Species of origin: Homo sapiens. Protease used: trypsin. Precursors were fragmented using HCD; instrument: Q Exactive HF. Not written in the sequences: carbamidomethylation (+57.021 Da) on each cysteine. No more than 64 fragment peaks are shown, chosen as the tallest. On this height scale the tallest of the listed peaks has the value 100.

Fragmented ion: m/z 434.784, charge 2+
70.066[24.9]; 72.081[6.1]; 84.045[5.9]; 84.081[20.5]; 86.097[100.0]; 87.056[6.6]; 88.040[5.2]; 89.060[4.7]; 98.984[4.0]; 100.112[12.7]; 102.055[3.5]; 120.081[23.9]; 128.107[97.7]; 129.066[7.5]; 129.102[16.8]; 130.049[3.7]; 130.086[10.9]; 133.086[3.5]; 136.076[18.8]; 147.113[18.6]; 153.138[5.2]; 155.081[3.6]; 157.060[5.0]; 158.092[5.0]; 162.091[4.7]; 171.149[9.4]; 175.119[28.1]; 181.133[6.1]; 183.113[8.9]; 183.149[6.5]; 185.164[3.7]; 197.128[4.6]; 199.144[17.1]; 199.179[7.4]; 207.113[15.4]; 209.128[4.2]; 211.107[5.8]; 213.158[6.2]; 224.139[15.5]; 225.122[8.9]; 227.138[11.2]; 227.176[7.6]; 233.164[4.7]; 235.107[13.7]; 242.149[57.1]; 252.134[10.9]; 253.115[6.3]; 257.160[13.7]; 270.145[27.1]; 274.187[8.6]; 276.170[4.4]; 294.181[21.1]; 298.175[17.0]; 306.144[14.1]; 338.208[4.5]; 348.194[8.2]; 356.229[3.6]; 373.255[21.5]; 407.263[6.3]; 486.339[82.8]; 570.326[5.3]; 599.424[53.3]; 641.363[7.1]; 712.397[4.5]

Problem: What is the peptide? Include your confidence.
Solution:
  [Acetyl]-NLILVVR	probable

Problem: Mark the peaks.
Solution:
m/z 72.08: immonium V
m/z 86.10: immonium L/I
m/z 87.06: immonium N
m/z 129.07: a1
m/z 157.06: b1
m/z 158.09: y1-NH3
m/z 171.15: int VV-CO
m/z 175.12: y1
m/z 185.16: int LV-CO
m/z 199.14: int VV
m/z 199.18: int LI-CO
m/z 213.16: int LV
m/z 227.18: int LI
m/z 242.15: a2
m/z 252.13: b2-H2O
m/z 253.12: b2-NH3
m/z 257.16: y2-NH3
m/z 270.15: b2
m/z 274.19: y2
m/z 356.23: y3-NH3
m/z 373.26: y3
m/z 486.34: y4
m/z 599.42: y5